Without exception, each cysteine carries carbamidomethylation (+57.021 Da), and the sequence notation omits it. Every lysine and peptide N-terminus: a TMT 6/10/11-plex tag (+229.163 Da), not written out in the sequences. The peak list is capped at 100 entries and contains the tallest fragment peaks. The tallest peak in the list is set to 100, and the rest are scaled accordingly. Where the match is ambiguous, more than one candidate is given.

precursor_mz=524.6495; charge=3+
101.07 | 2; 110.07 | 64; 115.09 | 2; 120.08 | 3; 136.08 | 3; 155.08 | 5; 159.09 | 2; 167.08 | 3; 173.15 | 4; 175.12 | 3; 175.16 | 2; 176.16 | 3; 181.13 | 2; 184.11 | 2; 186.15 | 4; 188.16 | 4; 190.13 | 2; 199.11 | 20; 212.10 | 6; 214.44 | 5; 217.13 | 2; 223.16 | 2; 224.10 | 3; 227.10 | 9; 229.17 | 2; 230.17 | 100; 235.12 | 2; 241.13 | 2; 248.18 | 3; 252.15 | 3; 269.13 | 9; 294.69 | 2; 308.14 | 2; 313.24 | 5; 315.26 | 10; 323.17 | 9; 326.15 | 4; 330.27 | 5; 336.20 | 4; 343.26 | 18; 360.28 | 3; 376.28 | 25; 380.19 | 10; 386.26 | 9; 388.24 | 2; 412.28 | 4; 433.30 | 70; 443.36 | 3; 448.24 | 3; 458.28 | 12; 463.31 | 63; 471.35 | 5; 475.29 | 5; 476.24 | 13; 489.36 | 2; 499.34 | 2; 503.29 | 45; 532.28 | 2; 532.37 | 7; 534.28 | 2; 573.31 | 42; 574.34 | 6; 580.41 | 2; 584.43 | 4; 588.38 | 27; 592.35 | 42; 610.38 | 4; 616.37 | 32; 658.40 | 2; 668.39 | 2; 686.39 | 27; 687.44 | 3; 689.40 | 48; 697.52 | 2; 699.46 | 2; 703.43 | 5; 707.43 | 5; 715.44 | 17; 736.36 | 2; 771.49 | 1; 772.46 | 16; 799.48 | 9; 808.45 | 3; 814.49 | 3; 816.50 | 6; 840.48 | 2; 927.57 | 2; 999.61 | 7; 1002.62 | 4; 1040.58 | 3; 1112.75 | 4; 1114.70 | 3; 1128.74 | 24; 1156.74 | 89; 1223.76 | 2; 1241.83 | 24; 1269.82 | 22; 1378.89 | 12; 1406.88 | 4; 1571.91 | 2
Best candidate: ICIVGPNGVGK - 99%
Modifications: only the fixed ones | Molecular formula: C64[13C]8H124N16[15N]2O18S | Theoretical neutral mass: 1570.9271 Da | Precursor error: -0.3 ppm | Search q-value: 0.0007 | Organism: Homo sapiens
Peaks accounted for: 376.28 [y1], 433.30 [y2], 532.37 [y3], 703.43 [y5], 343.26 [b1], 503.29 [b2], 616.37 [b3], 715.44 [b4], 772.46 [b5], 1040.58 [b8], 840.48 [y7-NH3], 315.26 [a1], 475.29 [a2], 588.38 [a3], 687.44 [a4], 269.13 [internal GPN], 326.15 [internal GPNG], 230.17 [intact tag]

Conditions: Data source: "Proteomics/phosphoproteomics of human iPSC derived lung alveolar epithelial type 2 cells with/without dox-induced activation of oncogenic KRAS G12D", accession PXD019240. Source organism: Homo sapiens. Experimental condition: strain: iPSC line with NKX2-1 GFP and SFTPC tdTomato reporters; material: iPSC-derived alveolar epithelial type 2 cells; genotype: doxycycline-inducible KRAS G12D in AAVS1; extract: whole proteome; tmt mix: doxycycline vs vehicle. The enzyme used for digestion was trypsin. Instrument | Q Exactive HF-X. Fragment peaks have been charge-reduced to 1+ wherever their charge could be determined.